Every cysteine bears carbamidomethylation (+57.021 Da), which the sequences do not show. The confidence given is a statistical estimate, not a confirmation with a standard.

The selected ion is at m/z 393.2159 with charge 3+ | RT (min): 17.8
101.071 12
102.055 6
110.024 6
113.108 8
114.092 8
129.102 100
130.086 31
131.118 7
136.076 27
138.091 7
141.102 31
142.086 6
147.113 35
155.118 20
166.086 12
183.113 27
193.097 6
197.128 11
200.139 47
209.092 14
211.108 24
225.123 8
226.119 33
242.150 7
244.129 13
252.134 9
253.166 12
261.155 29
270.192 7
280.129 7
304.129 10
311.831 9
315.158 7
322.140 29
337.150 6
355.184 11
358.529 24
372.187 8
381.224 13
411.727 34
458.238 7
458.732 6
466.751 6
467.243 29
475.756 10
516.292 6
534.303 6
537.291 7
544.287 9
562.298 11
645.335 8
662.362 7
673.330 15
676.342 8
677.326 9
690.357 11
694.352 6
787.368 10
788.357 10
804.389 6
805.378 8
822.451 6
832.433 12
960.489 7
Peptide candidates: {"NLQLRYENK": "high, 99%"}
Modified residues: none; Formula: C51H84N16O16; Calculated mass: 1176.6251 Da; Intensity explained: 47%; Bond coverage: 5 of 8; Protein: Unconventional myosin-Ia (Myo1a, O88329); Residues: 27-35; Protein's organism: Mus musculus; Precursor neutral mass: 1176.626 Da; Order not shown by the fragments: N1-L2, R5-E7
Peaks accounted for: 101.071 [immonium Q] | 102.055 [immonium E] | 129.102 [y1-H2O] | 130.086 [y1-NH3] | 136.076 [immonium Y] | 147.113 [y1] | 200.139 [a2] | 211.108 [b2-NH3] | 244.129 [y2-NH3] | 261.155 [y2] | 355.184 [y5++] | 372.187 [y3-H2O] | 411.727 [y6++] | 466.751 [y7-H2O++] | 467.243 [y7-NH3++] | 475.756 [y7++] | 562.298 [int LRYE] | 822.451 [y6]

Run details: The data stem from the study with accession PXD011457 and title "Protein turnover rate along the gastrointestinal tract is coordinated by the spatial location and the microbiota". Species of origin: Mus musculus. The protease here was trypsin. Fragmentation type: HCD.